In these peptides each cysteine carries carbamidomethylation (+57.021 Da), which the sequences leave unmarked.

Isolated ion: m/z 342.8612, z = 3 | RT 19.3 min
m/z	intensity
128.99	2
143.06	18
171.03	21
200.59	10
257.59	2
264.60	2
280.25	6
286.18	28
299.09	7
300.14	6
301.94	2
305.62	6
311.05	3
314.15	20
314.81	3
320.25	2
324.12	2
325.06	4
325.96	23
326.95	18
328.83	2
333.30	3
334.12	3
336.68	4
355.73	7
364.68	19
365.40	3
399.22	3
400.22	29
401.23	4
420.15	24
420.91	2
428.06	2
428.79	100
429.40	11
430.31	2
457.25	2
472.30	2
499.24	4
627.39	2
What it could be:
  GLQEAKPGAR (prob. 99%)
Formula: C43H75N15O14 | Mass error: -0.0 ppm | Share of listed intensity explained: 70% | Organism: Thermaerobacillus caldiproteolyticus | Precursor neutral mass: 1025.562 Da | Residues the ladder does not order: G1-L2, P7-R10
Marked peaks:
128.99	2	unassigned
143.06	18	a2
171.03	21	b2
200.59	10	y4^2 or y6^3
257.59	2	unassigned
264.60	2	unassigned
280.25	6	unassigned
286.18	28	y3-17 or y8^3
299.09	7	b3
300.14	6	unassigned
301.94	2	unassigned
305.62	6	unassigned
311.05	3	unassigned
314.15	20	b6^2
314.81	3	unassigned
320.25	2	unassigned
324.12	2	unassigned
325.06	4	unassigned
325.96	23	unassigned
326.95	18	unassigned
328.83	2	unassigned
333.30	3	unassigned
334.12	3	unassigned
336.68	4	unassigned
355.73	7	unassigned
364.68	19	y7^2
365.40	3	unassigned
399.22	3	unassigned
400.22	29	y4
401.23	4	y4 isotope
420.15	24	y8-17^2 or y8-18^2
420.91	2	unassigned
428.06	2	b4
428.79	100	y8^2
429.40	11	unassigned
430.31	2	unassigned
457.25	2	unassigned
472.30	2	unassigned
499.24	4	b5
627.39	2	b6

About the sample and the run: The sample derives from Thermaerobacillus caldiproteolyticus. Conditions of this sample: strain: 1A02591; material: culture supernatant (secretome); medium: casein medium (0.3% casein, 0.2% yeast extract, artificial seawater, pH 7.5); time: 12 h growth at 55°C; extract: TCA/acetone precipitated proteins, trypsin digest; genome: JAEILW000000000. Proteins were subjected to digestion with trypsin. MS/MS on LTQ Orbitrap Elite, fragmentation by CID. MS2 resolution: low (0.5 m/z tolerance).